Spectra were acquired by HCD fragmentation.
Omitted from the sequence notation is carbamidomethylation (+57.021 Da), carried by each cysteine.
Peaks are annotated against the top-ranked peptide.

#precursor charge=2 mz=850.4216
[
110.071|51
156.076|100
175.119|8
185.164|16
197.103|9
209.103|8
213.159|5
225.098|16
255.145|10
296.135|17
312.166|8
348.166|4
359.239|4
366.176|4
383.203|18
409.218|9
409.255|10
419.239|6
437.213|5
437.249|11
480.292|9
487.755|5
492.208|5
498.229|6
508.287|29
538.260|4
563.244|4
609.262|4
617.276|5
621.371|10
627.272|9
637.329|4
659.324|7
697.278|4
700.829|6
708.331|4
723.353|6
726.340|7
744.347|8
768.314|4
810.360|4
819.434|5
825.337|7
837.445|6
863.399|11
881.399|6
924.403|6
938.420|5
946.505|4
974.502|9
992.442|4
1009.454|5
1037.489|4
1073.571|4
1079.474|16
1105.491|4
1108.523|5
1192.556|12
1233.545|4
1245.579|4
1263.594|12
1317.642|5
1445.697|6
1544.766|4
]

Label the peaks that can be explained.
imm(H) = 110.071, y1 = 156.076, a2 = 185.164, internal SH-CO = 197.103, internal HA = 209.103, b2 = 213.159, internal SH = 225.098, y2 = 255.145, internal SHA = 296.135, y3 = 312.166, internal EHV-H2O = 348.166, internal EHV = 366.176, y4 = 383.203, internal ISHA = 409.218, a4 = 409.255, b4-H2O = 419.239, b4 = 437.249, a5 = 480.292, b9 2+ = 487.755, y5 = 498.229, b5 = 508.287, y6-H2O = 609.262, b6 = 621.371, y6 = 627.272, b12 2+ = 659.324, y13 2+ = 700.829, y7-H2O = 708.331, b14 2+ = 723.353, y7 = 726.340, y14 2+ = 744.347, b8-H2O = 819.434, b8 = 837.445, y8 = 863.399, a9 = 946.505, b9 = 974.502, y9 = 992.442, b10 = 1073.571, y10 = 1079.474, y11 = 1192.556, y12-H2O = 1245.579, y12 = 1263.594, b12 = 1317.642, b14 = 1445.697, b15 = 1544.766

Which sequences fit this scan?
VISHAISEHVEDAGVH
Confidence: secure, 99%
Competing matches: n/a

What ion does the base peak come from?
It is y1 at m/z 156.076: the last residue (H), charge 1+.

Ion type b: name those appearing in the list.
b2, b4, b5, b6, b8, b9, b10, b12, b14 and b15.